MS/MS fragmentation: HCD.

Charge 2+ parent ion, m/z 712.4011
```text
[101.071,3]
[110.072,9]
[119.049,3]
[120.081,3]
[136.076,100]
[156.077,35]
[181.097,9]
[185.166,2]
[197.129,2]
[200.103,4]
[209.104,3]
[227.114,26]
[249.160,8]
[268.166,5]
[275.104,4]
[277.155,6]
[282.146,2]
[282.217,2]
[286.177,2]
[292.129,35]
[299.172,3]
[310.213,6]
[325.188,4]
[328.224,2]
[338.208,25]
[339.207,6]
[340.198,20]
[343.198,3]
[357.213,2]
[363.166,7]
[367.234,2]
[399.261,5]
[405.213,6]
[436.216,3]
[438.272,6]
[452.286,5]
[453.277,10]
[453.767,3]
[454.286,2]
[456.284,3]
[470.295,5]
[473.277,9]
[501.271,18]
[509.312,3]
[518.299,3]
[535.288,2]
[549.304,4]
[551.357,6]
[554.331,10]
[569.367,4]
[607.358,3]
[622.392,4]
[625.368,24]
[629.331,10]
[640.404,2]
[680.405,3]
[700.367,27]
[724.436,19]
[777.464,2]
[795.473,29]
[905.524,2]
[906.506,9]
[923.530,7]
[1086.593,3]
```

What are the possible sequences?
(-17.03)-QLLYQAVATILAH
P(correct): 99%

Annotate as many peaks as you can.
101.071,imm. Q
110.072,imm. H
136.076,imm. Y
156.077,y1
197.129,a2
200.103,internal QA
209.104,y2-18
227.114,y2
249.160,internal LY-28
268.166,internal ATI-18
277.155,internal LY
286.177,internal ATI
292.129,internal YQ
299.172,internal QAV
310.213,a3
328.224,internal TIL
338.208,b3
340.198,y3
343.198,internal AVAT
363.166,internal YQA
399.261,internal ATIL
405.213,internal LYQ
453.277,y4
473.277,a4
501.271,b4
518.299,internal LLYQ
535.288,y10-17(2+)
554.331,y5
607.358,y6-18
625.368,y6
629.331,b5
700.367,b6
724.436,y7
777.464,y8-18
795.473,y8
905.524,y9-18
906.506,y9-17
923.530,y9
1086.593,y10